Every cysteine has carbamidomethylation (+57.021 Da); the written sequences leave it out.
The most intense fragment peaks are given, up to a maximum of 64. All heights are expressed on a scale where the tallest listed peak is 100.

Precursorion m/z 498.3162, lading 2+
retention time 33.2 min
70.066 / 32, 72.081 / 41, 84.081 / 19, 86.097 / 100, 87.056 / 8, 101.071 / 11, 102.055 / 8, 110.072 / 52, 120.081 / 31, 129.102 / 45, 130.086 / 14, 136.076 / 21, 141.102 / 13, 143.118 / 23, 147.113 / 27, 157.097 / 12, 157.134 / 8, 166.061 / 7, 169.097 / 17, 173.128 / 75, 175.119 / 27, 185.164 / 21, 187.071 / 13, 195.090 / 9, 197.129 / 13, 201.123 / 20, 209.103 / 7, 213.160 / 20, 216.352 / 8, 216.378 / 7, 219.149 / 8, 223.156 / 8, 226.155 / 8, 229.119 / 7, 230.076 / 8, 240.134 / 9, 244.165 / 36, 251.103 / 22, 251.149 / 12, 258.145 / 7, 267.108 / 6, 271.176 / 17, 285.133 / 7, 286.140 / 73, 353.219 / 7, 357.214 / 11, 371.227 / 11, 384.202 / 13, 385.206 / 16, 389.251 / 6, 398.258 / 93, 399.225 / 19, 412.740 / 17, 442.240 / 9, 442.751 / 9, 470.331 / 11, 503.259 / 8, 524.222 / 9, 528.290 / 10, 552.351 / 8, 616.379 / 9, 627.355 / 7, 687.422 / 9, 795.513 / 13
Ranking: {"SLPAALKAPK": "fairly confident, 90%"}
Modified residues: none
Theoretical neutral mass: 994.6175 Da
Cleavages seen: 3 of 9
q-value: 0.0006
Protein match: Fibronectin type-III domain-containing protein 3A (Fndc3a, Q8BX90)
Residues: 1045-1054
Organism: Mus musculus
Order not fixed by the main ion series: S1-L2, P3-A8
Annotation:
m/z 147.113: y1
m/z 244.165: y2
m/z 795.513: y8
m/z 398.258: y8^2
m/z 201.123: b2
m/z 129.102: y1-18
m/z 130.086: y1-17
m/z 226.155: y2-18
m/z 173.128: a2
m/z 240.134: int. PAA
m/z 353.219: int. LPAA
m/z 552.351: int. PAALKA
m/z 70.066: immonium P
m/z 84.081: immonium K-17
m/z 86.097: immonium L/I

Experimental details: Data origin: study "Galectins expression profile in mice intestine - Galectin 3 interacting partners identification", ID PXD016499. The origin of the sample is Mus musculus. The sample: strain: C57BL/6; material: jejunum enterocytes. The peptides result from digestion with trypsin. Fragmentation | HCD.